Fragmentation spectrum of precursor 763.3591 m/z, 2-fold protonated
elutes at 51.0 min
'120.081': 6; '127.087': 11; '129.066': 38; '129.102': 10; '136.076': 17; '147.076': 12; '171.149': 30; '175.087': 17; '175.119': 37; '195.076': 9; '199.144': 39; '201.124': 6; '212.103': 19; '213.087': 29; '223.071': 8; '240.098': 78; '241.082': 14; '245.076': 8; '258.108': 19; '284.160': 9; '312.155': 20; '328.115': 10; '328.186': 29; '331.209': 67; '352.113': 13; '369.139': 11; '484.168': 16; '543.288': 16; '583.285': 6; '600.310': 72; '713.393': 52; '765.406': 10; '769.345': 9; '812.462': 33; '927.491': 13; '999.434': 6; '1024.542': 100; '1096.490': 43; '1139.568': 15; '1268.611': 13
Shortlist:
#1 EQEDPDVLGPDGVR	very high
Calculated monoisotopic mass: 1524.7056 Da
Error: -1.3 ppm
Explained intensity: 68%
Bonds covered: 10 of 13
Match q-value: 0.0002
Protein's organism: Salpingoeca rosetta
Precursor neutral mass: 1524.704 Da
Order not fixed by the main ion series: E1-Q2, P10-D11, G12-V13
Peak annotations: 175.119 = y1; 213.087 = int(DP); 240.098 = b2-H2O; 241.082 = b2-NH3; 245.076 = int(ED); 258.108 = b2; 312.155 = int(PDV); 328.115 = int(DPD); 328.186 = int(DVL); 331.209 = y3; 369.139 = b3-H2O; 484.168 = b4-H2O; 543.288 = y5; 583.285 = y6-NH3; 600.310 = y6; 713.393 = y7; 812.462 = y8; 927.491 = y9; 1024.542 = y10; 1139.568 = y11; 1268.611 = y12

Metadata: The proteins had been digested by trypsin.